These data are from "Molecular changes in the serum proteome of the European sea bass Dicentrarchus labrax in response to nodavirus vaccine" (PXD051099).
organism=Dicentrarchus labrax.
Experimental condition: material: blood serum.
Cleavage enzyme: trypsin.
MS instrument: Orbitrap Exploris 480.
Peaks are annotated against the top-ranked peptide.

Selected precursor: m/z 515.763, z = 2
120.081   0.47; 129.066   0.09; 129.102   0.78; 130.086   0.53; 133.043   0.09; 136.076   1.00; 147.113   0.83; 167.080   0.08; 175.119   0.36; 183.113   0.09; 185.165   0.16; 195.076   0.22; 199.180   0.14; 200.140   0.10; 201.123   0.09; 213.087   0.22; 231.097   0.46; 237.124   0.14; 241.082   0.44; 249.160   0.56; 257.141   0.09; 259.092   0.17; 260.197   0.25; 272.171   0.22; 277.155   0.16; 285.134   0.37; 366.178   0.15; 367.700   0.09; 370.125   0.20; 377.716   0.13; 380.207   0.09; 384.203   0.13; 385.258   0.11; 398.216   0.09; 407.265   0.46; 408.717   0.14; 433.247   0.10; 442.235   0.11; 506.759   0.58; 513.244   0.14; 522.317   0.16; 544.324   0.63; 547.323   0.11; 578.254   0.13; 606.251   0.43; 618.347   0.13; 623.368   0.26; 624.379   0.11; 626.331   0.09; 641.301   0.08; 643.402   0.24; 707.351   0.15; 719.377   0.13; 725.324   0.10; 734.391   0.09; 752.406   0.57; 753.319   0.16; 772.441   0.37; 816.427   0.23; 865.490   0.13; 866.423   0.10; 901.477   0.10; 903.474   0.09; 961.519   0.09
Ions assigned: 147.113 = y(1) +K, 260.197 = y(2) +L, 407.265 = y(3) +F, 544.324 = y(4) +H, 772.441 = y(6) +EV, 901.477 = y(7) +E, 259.092 = b(2) +EE, 129.102 = y(1)-H2O, 130.086 = y(1)-NH3, 377.716 = y(6)-H2O^2, 442.235 = y(7)-H2O^2, 241.082 = b(2)-H2O, 370.125 = b(3)-H2O, 606.251 = b(5)-H2O, 753.319 = b(6)-H2O, 231.097 = a(2), 506.759 = p-H2O^2, 257.141 = int HF-CO, 285.134 = int HF, 366.178 = int EVH, 384.203 = int VHF, 398.216 = int HFL, 513.244 = int EVHF, 120.081 = Imm-F
Proposed sequence: EEEVHFLK
P(correct): 0.99
Mods: none | Theoretical neutral mass: 1029.5131 Da | Protein: C-type lectin domain-containing protein (LOC127366840, A0A8C4DX03) | Residues: 35-42 | Species: Dicentrarchus labrax | Termini: one end was not made by the enzyme | Order taken from the database: E3-V4